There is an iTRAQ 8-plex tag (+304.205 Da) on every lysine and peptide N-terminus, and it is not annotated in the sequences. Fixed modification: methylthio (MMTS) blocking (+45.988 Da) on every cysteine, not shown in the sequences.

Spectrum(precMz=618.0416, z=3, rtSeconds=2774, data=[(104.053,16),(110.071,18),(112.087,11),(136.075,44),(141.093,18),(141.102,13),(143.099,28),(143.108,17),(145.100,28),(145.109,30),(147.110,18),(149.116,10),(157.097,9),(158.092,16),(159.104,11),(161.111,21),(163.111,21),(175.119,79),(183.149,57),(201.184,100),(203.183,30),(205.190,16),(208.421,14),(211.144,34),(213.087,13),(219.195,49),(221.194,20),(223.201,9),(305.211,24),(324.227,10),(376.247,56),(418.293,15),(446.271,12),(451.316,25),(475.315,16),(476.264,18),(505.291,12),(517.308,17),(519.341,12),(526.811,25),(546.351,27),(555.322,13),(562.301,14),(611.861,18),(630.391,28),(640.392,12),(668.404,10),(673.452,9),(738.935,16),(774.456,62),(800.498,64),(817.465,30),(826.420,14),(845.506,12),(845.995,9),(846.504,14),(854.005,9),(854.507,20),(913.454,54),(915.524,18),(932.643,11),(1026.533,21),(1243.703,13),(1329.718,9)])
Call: AEKDGILASLAR
Match confidence: 99%
Mods: only the fixed ones | Theoretical neutral mass: 1851.1039 Da | Precursor mass error: -0.5 ppm | Cleavages seen: 9 of 11 | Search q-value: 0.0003
What each peak is: 175.119 -> y1, 800.498 -> y8, 376.247 -> b1, 630.391 -> y6, 526.811 -> b4++, 305.211 -> intact tag, 611.861 -> b6++, 915.524 -> y9, 517.308 -> y5, 158.092 -> y1-NH3, 738.935 -> y11++, 555.322 -> b5++, 505.291 -> b2, 446.271 -> y4, 112.087 -> imm R-NH3, 668.404 -> b7++

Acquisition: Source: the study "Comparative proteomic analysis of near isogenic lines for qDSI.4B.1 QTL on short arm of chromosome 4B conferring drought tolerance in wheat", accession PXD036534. The sample derives from Triticum aestivum. Flag leaf protein extracted in SDS buffer, chloroform/methanol precipitated, trypsin digested, reduced/alkylated (TCEP/MMTS), iTRAQ 8-plex labelled and pooled; high-pH C18 fractionation into 12 fractions; nanoLC C18 on Q Exactive HF, data-dependent MS/MS. Protease used: trypsin. Data acquired on Q Exactive HF.